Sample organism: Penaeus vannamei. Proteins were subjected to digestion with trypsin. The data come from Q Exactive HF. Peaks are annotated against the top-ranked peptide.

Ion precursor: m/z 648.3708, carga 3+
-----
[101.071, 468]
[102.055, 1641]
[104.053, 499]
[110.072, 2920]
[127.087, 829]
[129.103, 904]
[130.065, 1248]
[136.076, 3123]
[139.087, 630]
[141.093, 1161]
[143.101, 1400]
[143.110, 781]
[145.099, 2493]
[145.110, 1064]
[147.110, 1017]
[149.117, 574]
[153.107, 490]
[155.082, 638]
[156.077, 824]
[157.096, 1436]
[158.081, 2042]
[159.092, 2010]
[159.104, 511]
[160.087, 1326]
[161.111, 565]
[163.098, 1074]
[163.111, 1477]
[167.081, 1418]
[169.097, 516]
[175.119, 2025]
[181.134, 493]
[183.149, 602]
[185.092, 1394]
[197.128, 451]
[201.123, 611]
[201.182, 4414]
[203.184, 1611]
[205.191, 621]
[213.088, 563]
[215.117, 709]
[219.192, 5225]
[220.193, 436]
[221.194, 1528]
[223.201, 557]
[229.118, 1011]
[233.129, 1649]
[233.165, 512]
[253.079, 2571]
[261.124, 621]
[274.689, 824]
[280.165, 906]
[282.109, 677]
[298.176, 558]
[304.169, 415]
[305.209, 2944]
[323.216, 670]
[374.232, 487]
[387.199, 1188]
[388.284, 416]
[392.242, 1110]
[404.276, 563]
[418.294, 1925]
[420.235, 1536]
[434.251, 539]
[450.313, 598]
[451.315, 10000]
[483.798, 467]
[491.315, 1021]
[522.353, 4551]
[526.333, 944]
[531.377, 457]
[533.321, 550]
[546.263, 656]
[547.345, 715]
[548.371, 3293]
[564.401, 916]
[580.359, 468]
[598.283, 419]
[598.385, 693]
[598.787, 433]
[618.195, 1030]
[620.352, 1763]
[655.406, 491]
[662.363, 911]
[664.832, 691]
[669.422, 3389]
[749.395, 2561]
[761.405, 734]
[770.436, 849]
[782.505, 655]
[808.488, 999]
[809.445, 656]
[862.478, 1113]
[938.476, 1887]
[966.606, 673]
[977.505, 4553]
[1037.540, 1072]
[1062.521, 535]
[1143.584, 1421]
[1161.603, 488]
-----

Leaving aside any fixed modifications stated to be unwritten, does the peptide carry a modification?
Yes, it has an iTRAQ 8-plex tag on the N-terminus and an iTRAQ 8-plex tag on K12.

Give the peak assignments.
immonium E at 102.055, PSL-H2O internal at 280.165, PSL internal at 298.176, whole tag at 305.209, b1 at 392.242, y1 at 451.315, y6++ at 483.798, b2 at 491.315, y2 at 522.353, b3 at 620.352, y3 at 669.422, b4 at 749.395, y4 at 782.505, b5 at 862.478, b6 at 977.505, b8-H2O at 1143.584, b8 at 1161.603

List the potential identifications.
[+304.2054]-SVEELDPSLFAK[+304.2054] (confidence 0.99)